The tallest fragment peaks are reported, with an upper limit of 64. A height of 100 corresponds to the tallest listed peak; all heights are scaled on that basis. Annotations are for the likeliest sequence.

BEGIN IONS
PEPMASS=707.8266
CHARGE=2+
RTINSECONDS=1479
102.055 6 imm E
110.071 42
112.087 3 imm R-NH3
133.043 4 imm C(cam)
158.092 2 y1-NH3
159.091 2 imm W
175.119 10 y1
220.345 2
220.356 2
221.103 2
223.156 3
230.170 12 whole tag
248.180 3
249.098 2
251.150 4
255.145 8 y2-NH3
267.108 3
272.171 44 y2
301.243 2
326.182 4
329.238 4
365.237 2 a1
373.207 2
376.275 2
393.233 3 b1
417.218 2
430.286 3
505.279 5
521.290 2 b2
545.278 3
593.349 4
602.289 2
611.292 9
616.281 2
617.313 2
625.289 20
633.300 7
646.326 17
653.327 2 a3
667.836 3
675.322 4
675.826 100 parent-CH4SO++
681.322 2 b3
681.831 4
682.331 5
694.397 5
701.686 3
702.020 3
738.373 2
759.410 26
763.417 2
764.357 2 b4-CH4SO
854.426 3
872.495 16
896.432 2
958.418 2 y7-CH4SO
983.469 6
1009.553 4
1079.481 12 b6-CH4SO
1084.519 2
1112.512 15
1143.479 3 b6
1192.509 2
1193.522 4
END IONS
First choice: [TMT6plex]-YQC[Carbamidomethyl]M[Oxidation]WEPR, near certain
Modified residues: a TMT 6/10/11-plex tag on the N-terminus, carbamidomethylation on C3 and oxidation on M4
Formula: C59[13C]4H92N15[15N]O17S2
Monoisotopic mass: 1413.6372 Da
Intensity explained: 45%
Cleavages seen: 5 of 7
Source protein: WD40 repeat domain-containing protein (DQK91_09075, A0A6P1ZGB4)
Residues: 232-239
Species: Oceanidesulfovibrio marinus
Precursor neutral mass: 1413.639 Da
Residues the ladder does not order: M4-E6
Probably mixed in: [TMT6plex]-VTYTC[Carbamidomethyl]EEHLITQQNR (3+), giving y3 417.22, b2 430.29, y4 545.28, b3 593.35, y5 646.33, b4 694.40, y6 759.41, b5 854.43, y7 872.50, b6 983.47, y8 1009.55, b7 1112.51

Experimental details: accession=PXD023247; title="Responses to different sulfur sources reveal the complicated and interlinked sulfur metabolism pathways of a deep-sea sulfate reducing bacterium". The origin of the sample is Oceanidesulfovibrio marinus. Sample details: run type: fraction series; strain: CS1; material: cells. Digestion protease: trypsin. MS2 spectra: HCD, acquired on Q Exactive Plus.